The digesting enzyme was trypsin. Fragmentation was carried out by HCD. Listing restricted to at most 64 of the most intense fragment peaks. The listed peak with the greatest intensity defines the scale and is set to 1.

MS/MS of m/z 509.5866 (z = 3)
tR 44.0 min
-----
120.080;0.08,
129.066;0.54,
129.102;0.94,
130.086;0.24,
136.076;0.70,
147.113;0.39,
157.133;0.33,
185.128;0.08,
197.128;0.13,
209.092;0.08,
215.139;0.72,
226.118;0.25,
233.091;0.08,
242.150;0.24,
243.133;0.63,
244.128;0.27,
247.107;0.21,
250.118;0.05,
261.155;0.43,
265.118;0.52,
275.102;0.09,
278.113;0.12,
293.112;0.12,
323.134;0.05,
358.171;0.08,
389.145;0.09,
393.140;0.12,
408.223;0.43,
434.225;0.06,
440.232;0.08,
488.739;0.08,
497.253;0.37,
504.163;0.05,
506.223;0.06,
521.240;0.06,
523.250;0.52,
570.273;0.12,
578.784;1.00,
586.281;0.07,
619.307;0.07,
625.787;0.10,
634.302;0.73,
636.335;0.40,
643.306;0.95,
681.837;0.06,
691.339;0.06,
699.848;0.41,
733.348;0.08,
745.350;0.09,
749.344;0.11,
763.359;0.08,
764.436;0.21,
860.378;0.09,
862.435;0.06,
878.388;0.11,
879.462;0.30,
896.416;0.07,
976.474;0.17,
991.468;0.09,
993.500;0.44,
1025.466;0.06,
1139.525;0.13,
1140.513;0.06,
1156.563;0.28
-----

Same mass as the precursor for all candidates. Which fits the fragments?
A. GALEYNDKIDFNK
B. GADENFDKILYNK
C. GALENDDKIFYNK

Option A.

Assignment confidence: 99%
Peaks accounted for: 147.113 y1 | 261.155 y2 | 408.223 y3 | 523.250 y4 | 636.335 y5 | 764.436 y6 | 879.462 y7 | 440.232 y7^2+ | 993.500 y8 | 497.253 y8^2+ | 1156.563 y9 | 578.784 y9^2+ | 643.306 y10^2+ | 699.848 y11^2+ | 129.066 b2 | 242.150 b3 | 129.102 y1-H2O | 130.086 y1-NH3 | 244.128 y2-NH3 | 506.223 y4-NH3 | 619.307 y5-NH3 | 862.435 y7-NH3 | 976.474 y8-NH3 | 488.739 y8-NH3^2+ | 570.273 y9-NH3^2+ | 634.302 y10-H2O^2+ | 691.339 y11-NH3^2+ | 157.133 int AL-CO | 185.128 int AL | 215.139 int LE-CO | 243.133 int LE | 250.118 int YN-CO | 265.118 int EY-CO | 275.102 int EY-H2O | 278.113 int YN | 293.112 int EY | 358.171 int NDK | 393.140 int YND | 120.080 imm F | 136.076 imm Y